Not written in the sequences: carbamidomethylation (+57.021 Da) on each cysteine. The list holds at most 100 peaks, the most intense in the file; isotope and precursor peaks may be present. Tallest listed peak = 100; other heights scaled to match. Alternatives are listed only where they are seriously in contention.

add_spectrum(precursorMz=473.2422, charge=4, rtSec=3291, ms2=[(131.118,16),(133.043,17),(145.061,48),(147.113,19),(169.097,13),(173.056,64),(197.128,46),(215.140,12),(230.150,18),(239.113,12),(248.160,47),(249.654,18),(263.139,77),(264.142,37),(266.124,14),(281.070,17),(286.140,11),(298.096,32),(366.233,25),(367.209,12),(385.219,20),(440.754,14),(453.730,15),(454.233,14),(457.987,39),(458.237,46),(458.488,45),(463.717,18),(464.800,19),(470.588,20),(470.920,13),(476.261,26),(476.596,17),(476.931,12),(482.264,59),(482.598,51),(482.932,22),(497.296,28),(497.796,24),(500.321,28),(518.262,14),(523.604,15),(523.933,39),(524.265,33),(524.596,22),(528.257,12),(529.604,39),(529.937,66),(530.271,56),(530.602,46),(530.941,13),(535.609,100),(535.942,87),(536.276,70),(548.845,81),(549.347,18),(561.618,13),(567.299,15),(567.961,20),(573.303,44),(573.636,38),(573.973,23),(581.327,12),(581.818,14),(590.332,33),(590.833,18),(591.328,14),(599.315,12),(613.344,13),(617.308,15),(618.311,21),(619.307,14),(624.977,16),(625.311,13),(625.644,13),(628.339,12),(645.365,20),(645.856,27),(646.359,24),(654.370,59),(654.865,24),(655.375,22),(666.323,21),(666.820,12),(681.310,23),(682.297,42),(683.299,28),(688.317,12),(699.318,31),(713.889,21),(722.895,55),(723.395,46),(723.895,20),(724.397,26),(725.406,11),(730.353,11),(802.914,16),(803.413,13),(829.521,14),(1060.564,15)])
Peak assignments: 147.113 y1 +K | 248.160 y2 +T | 385.219 y3 +H | 249.654 y4^2 +I | 440.754 y7^2 +RPE | 497.296 y8^2 +L | 590.332 y9^2 +W | 654.370 y10^2 +Q | 722.895 y11^2 +H | 482.264 y11^3 | 802.914 y12^2 +C | 535.609 y12^3 | 573.303 y13^3 +L | 173.056 b1 +[Carbamyl]-E | 286.140 b2 +L | 230.150 y2-H2O | 367.209 y3-H2O | 581.327 y9-H2O^2 | 581.818 y9-NH3^2 | 645.365 y10-H2O^2 | 645.856 y10-NH3^2 | 713.889 y11-H2O^2 | 688.317 b10-NH3^2 | 145.061 a1 | 133.043 imm C(cam) | 482.598 y11^3+i | 482.932 y11^3+2i | 497.796 y8^2+i | 535.942 y12^3+i | 536.276 y12^3+2i | 573.636 y13^3+i | 573.973 y13^3+2i | 590.833 y9^2+i | 646.359 y10-NH3^2+i | 654.865 y10^2+i | 723.395 y11^2+i | 723.895 y11^2+2i | 724.397 y11^2+3i | 803.413 y12^2+i
Ranking:
  [Carbamyl]-ELCHQWLRPEIHTK (almost certain)
Elemental formula: C83H128N26O23S; Error: +1.6 ppm; Explained intensity: 46%; Bonds covered: 11 of 13; Protein match: Zinc finger and SCAN domain-containing protein 31 (ZSCAN31, Q96LW9); Position in protein: 62-75; Precursor neutral mass: 1888.940 Da; Order not fixed by the main ion series: R8-E10

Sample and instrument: The sample comes from Homo sapiens. Protein digestion was performed with trypsin. Fragmentation mode: HCD.